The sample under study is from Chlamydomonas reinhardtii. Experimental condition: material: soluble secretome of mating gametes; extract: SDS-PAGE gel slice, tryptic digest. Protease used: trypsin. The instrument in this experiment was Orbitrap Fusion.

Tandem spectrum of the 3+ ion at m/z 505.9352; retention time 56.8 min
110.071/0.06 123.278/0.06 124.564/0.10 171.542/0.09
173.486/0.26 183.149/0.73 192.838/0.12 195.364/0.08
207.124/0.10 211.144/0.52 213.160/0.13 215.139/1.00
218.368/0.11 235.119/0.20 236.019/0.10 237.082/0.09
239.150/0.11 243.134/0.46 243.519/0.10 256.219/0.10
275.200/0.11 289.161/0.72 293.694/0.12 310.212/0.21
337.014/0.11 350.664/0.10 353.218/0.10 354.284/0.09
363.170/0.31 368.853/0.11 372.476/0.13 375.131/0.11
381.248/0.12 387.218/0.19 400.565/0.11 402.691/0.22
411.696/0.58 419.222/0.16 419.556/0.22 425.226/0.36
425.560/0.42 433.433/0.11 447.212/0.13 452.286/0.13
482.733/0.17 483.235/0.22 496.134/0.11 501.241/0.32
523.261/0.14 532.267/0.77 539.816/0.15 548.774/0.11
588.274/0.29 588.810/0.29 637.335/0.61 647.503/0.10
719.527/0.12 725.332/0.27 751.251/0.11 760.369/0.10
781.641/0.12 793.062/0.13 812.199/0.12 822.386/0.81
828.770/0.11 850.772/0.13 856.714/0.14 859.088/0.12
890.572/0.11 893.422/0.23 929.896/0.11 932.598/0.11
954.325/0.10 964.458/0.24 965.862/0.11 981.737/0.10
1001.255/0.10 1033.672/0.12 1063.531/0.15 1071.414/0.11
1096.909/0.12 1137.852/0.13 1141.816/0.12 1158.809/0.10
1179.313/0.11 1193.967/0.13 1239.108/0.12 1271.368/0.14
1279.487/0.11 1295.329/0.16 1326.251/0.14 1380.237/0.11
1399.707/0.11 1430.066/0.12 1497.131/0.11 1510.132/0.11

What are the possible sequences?
LEPLVAAPHSPDNR (confidence 99%)

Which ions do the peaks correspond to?
110.071 is imm(H) | 183.149 is internal-PL-CO | 207.124 is internal-PH-CO | 211.144 is internal-PL | 213.160 is internal-LV | 215.139 is a2+ | 235.119 is internal-PH | 243.134 is b2+ | 289.161 is y2+ | 310.212 is internal-PLV | 363.170 is y6++ | 381.248 is internal-PLVA | 402.691 is y7-H2O++ | 411.696 is y7++ | 425.226 is y12+++ | 425.560 is y12+++ M+1 | 447.212 is y8++ | 452.286 is internal-PLVAA | 482.733 is y9++ | 483.235 is y4-H2O+ | 501.241 is y4+ | 523.261 is y10-H2O++ | 532.267 is y10++ | 588.274 is y5+ | 588.810 is y11++ | 637.335 is y12++ | 725.332 is y6+ | 822.386 is y7+ | 893.422 is y8+ | 964.458 is y9+ | 1063.531 is y10+